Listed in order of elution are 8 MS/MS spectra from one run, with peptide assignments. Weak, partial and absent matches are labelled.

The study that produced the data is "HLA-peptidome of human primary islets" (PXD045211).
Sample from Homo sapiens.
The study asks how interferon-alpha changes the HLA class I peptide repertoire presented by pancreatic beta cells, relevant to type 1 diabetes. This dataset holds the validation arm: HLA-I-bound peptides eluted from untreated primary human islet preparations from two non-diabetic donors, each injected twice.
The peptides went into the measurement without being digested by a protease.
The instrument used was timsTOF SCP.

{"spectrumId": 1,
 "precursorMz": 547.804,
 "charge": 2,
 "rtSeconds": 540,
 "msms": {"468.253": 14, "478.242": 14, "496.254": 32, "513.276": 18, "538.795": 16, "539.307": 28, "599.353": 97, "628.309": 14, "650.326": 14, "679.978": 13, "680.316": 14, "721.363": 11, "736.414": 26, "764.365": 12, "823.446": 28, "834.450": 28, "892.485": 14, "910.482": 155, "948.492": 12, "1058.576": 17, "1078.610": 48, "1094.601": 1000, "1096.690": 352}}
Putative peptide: AISSHPQINK
Assignment confidence: 99%
Other possibilities: nothing close
Monoisotopic mass: 1093.5880 Da
Cleavages seen: 7 of 9
Labelled peaks:
ion	m/z
p	1094.60
y8	910.48
y5	599.35
b5	496.25
y7	823.45
b8	834.45
y6	736.41
p-H2O++	538.80
b5-H2O	478.24
a5	468.25
b9	948.49
b7	721.36

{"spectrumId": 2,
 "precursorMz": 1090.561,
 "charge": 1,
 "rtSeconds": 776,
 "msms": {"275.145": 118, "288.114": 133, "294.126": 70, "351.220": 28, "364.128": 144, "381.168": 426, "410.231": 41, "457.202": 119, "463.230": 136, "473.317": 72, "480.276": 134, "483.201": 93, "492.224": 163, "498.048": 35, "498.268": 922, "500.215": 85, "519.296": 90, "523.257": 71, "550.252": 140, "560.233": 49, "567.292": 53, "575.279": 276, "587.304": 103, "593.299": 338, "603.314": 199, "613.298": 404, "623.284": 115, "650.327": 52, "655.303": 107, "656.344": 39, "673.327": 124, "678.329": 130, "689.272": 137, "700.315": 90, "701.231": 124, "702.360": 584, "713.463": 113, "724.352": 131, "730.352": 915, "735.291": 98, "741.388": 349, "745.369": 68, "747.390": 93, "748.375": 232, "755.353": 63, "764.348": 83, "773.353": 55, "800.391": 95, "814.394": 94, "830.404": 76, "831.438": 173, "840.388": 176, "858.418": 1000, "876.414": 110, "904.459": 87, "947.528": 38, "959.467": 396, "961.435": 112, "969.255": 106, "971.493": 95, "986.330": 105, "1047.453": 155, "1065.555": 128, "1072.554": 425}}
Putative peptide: SVYKDHQTI
Assignment confidence: 99%
Other possibilities: nothing close
Monoisotopic mass: 1089.5455 Da
Cleavages seen: 7 of 8
Labelled peaks:
ion	m/z
b7	858.42
y4	498.27
b6	730.35
a6	702.36
p-H2O	1072.55
y5	613.30
b8	959.47
y6	741.39
b5	593.30
b5-H2O	575.28
y7	904.46

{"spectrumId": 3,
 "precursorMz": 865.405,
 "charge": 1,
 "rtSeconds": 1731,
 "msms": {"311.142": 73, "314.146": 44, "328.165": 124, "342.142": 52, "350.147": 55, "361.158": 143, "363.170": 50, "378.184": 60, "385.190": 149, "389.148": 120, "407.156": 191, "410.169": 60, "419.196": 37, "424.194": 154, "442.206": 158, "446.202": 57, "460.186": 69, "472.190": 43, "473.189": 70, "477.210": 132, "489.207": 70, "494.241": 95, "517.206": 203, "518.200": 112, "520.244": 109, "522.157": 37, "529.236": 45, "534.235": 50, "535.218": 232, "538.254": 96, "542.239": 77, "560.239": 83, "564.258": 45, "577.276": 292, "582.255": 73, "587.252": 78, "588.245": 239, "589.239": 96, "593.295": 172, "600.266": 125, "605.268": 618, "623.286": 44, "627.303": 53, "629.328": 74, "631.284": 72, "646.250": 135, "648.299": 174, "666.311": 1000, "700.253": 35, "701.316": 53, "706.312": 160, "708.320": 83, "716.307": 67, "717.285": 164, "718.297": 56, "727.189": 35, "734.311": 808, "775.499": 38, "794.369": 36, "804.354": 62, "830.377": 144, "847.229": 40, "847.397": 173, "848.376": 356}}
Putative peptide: AQQGGYEI
Assignment confidence: 99%
Other possibilities: nothing close
Monoisotopic mass: 864.3977 Da
Cleavages seen: 7 of 7
Labelled peaks:
ion	m/z
y6	666.31
b7	734.31
b6	605.27
p-NH3	848.38
a6	577.28
b6-NH3	588.25
internal GGYE	407.16
y6-H2O	648.30
p-H2O	847.40
b7-NH3	717.29
a7	706.31
b5	442.21
b4	385.19
b3	328.17
y5-H2O	520.24
b6-NH3 M+1	589.24
y5	538.25
b6-H2O	587.25
b7-H2O	716.31
b7-NH3 M+1	718.30
internal QQG	314.15
y7	794.37

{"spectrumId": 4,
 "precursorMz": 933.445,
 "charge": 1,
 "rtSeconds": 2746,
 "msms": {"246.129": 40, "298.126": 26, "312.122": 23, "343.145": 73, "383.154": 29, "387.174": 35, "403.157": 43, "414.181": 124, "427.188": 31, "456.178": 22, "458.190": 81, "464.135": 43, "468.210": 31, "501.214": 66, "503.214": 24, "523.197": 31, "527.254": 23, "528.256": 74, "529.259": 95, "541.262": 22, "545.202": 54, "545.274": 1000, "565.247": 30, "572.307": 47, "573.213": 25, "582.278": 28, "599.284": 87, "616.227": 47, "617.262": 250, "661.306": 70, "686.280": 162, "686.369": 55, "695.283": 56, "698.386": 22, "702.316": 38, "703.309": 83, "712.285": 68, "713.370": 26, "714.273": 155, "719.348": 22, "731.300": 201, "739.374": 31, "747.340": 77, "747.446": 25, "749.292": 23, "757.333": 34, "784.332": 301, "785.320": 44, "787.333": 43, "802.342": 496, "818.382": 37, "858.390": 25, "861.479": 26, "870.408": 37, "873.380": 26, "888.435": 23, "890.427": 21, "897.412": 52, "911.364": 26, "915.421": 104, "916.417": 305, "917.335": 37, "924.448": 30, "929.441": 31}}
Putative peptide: SVSDPMNAL
Assignment confidence: 98%
Other possibilities: nothing close
Monoisotopic mass: 932.4273 Da
Cleavages seen: 5 of 8
Labelled peaks:
ion	m/z
y5	545.27
b8	802.34
p-NH3	916.42
b8-H2O	784.33
b6	617.26
b7	731.30
b7-NH3	714.27
internal PMNA	414.18
p-H2O	915.42
a7	703.31
y7	747.34
y5-NH3	528.26
internal PMN	343.15
b8-NH3	785.32
b5-H2O	468.21

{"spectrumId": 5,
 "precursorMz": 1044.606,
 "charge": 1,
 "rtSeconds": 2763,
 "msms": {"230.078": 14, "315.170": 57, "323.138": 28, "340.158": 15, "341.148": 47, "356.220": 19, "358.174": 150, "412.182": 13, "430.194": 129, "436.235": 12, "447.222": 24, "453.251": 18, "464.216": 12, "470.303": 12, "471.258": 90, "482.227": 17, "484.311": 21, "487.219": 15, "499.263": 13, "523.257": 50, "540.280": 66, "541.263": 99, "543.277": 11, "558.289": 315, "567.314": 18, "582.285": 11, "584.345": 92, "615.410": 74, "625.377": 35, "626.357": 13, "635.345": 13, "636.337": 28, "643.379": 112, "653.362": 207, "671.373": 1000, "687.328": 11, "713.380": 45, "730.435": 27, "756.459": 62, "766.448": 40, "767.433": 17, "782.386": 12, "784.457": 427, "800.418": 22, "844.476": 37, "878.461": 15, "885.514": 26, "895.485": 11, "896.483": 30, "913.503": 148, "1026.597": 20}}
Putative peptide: SINDKIIEL
Assignment confidence: 99%
Other possibilities: nothing close
Monoisotopic mass: 1043.5863 Da
Cleavages seen: 7 of 8
Labelled peaks:
ion	m/z
b6	671.37
b7	784.46
b5	558.29
b6-H2O	653.36
internal NDK	358.17
b8	913.50
b4	430.19
a6	643.38
b5-NH3	541.26
internal INDK	471.26
y5	615.41
b5-H2O	540.28
a7	756.46
b3	315.17
b7-H2O	766.45
y7	844.48
y6	730.44
a8	885.51
internal KIIE	484.31
y3-H2O	356.22
b7-NH3	767.43
internal ND	230.08
b4-H2O	412.18
internal DKII	470.30
b8-H2O	895.49

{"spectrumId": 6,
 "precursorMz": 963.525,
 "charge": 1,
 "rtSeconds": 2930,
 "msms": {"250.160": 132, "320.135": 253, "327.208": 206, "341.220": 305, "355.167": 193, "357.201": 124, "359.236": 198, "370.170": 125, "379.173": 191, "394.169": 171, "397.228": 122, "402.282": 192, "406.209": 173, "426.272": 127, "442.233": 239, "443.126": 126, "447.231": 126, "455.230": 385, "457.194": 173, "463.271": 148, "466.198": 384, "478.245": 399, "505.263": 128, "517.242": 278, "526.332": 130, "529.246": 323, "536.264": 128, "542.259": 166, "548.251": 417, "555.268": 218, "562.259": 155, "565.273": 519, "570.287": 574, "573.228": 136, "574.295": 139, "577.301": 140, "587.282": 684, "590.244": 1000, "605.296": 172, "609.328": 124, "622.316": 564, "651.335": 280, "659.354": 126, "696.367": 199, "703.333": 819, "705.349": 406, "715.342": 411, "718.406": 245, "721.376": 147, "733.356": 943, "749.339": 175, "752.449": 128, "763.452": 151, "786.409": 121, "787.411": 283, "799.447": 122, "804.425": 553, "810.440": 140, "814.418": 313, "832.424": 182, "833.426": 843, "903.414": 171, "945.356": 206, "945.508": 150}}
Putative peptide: GPISSYQVL
Assignment confidence: 60%
Other possibilities: LQAEYQVL (confidence 40%)
Labelled peaks for the leading candidate:
ion	m/z
b7	733.36
b6-H2O	587.28
a8	804.43
b7-H2O	715.34
internal SSYQ	466.20
b8-H2O	814.42
y3-H2O	341.22
b5	442.23
y6	696.37
b8	832.42
b6	605.30
p-H2O	945.51
a6	577.30
y5	609.33

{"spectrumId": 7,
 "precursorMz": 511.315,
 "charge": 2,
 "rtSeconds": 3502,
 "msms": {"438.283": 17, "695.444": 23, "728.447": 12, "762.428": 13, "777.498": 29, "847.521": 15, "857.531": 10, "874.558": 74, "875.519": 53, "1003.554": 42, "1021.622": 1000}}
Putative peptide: FPLRFTLK
Assignment confidence: 60%
Other possibilities: FPLTLRFK (confidence 30%)
Labelled peaks for the leading candidate:
ion	m/z
p	1021.62
y7	874.56
b7	875.52
y6	777.50
a7	847.52
b6	762.43
b7-H2O	857.53

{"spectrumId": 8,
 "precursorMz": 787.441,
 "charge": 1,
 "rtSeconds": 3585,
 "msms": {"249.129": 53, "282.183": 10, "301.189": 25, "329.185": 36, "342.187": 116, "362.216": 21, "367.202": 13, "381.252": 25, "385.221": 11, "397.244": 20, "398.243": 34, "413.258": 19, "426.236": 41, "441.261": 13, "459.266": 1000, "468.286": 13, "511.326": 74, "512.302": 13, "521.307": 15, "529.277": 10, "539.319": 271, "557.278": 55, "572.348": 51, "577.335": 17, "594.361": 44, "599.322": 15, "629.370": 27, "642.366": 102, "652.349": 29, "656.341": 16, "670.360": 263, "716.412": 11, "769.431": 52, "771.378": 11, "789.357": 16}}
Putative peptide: ASGLPLMV
Assignment confidence: 95%
Other possibilities: nothing close
Monoisotopic mass: 786.4310 Da
Cleavages seen: 7 of 7
Labelled peaks:
ion	m/z
y4	459.27
b6	539.32
b7	670.36
internal PLM	342.19
a7	642.37
a6	511.33
y2	249.13
p-H2O	769.43
y5	572.35
b5	426.24
b4	329.19
a5	398.24
b7-H2O	652.35
y6	629.37
internal GLPL	381.25
a4	301.19
y3	362.22
b6-H2O	521.31
y4-H2O	441.26
y7	716.41